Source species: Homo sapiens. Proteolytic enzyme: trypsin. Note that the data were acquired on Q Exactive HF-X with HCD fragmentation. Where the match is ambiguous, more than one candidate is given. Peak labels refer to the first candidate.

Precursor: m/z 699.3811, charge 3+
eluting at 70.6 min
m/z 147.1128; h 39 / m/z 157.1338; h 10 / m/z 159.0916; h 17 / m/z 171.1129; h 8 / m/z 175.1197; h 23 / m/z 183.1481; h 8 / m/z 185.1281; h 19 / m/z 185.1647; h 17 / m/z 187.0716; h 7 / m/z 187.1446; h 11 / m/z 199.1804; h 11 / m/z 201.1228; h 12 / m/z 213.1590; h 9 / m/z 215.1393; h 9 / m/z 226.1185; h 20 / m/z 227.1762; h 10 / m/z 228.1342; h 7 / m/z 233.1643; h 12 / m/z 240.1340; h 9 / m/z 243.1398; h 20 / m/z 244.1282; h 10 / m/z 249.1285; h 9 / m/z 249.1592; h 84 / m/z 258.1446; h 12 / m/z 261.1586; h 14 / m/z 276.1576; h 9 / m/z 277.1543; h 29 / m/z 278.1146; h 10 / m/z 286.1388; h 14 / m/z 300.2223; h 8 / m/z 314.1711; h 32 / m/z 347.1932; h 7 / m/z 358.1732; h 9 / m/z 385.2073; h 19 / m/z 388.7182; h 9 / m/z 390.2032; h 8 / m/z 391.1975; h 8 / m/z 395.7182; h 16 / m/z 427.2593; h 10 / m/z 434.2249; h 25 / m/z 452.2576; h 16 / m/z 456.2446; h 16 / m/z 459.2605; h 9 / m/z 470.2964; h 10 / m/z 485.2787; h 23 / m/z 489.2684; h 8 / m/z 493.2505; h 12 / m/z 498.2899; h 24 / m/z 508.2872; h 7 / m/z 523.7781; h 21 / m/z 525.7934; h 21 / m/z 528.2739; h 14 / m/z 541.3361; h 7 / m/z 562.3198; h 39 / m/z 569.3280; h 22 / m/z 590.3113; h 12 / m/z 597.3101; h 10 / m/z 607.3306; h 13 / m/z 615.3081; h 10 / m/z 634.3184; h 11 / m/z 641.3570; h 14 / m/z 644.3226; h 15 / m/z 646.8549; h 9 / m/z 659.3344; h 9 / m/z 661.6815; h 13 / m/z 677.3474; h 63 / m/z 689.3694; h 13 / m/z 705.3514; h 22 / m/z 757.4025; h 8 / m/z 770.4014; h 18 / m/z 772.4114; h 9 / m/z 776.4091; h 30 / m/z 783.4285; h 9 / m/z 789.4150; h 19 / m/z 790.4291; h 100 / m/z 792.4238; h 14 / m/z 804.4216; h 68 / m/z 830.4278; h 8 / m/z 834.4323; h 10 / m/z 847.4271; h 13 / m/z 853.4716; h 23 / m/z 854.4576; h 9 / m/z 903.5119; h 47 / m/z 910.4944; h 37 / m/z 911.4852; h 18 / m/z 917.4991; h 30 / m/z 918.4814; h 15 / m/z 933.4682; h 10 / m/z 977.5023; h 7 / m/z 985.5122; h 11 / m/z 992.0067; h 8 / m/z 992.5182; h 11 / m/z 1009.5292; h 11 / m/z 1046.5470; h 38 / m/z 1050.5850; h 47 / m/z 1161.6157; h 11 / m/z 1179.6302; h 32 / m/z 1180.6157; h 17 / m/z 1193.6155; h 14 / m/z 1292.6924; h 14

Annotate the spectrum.
147.11 -> y1, 171.11 -> internal AV, 185.16 -> internal VI-CO, 187.07 -> internal DA, 199.18 -> internal LL-CO, 213.16 -> internal VI, 227.18 -> internal LL, 233.16 -> internal FL-CO, 244.13 -> internal KD, 249.16 -> a2, 258.14 -> y2-H2O, 261.16 -> internal FL, 276.16 -> y2, 277.15 -> b2, 278.11 -> internal YN, 286.14 -> internal DAV, 347.19 -> y3, 358.17 -> internal NKD, 390.20 -> internal IEF, 391.20 -> b3, 395.72 -> y7^2, 434.22 -> y4, 452.26 -> y8^2, 459.26 -> b8^2, 470.30 -> internal LLDK, 489.27 -> internal VIEF, 523.78 -> b9^2, 525.79 -> y9^2, 562.32 -> y5, 590.31 -> y10^2, 597.31 -> b10^2, 607.33 -> y16^3, 634.32 -> b5, 646.85 -> y11^2, 659.33 -> y6-H2O, 661.68 -> y17^3, 677.35 -> y6, 705.35 -> b6, 772.41 -> y7-H2O, 789.42 -> y14^2, 790.43 -> y7, 804.42 -> b7, 853.47 -> y15^2, 903.51 -> y8, 910.49 -> y16^2, 917.50 -> b8, 992.01 -> y17^2, 1046.55 -> b9, 1050.59 -> y9, 1161.62 -> y10-H2O, 1179.63 -> y10, 1193.62 -> b10, 1292.69 -> y11

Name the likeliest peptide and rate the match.
LYNKDAVIEFLLDKSAEK
P(correct): 0.99
Lower-ranked matches: none